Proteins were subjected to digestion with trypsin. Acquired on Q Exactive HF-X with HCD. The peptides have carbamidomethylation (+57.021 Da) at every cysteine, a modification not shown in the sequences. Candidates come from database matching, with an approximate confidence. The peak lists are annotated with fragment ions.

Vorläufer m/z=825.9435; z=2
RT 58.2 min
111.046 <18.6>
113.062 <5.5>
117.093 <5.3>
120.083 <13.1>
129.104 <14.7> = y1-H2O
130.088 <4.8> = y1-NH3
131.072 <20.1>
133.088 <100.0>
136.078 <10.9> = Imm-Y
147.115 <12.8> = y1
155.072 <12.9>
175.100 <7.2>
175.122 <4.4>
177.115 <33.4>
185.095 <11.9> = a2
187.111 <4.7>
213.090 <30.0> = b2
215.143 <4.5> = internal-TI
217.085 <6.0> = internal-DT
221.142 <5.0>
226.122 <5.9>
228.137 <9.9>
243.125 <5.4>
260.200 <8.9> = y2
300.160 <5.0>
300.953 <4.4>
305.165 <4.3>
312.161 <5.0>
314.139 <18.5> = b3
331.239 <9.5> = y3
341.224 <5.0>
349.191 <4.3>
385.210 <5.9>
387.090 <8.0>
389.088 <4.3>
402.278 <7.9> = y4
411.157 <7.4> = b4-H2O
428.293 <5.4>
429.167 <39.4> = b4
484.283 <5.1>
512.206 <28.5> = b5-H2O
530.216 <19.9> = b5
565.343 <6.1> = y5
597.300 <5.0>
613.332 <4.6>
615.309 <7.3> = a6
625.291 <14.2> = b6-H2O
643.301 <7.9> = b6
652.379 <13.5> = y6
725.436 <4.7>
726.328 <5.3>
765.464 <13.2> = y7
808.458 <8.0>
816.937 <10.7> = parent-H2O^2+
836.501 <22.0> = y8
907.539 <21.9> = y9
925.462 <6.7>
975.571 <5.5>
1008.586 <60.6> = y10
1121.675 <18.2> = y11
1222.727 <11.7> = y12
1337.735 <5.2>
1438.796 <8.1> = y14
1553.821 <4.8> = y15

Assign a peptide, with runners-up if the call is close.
{"PDTDTITAALSYAALK": "very high, 99%"}

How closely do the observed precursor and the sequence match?
The calculated m/z is 825.9329, so the error is +12.9 ppm.

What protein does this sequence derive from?
inorganic diphosphatase (ppaC, A0A2X0QK27, Brochothrix thermosphacta), residues 21 to 36 (shared; other genes: 1).

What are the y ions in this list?
y1, y2, y3, y4, y5, y6, y7, y8, y9, y10, y11, y12, y14 and y15.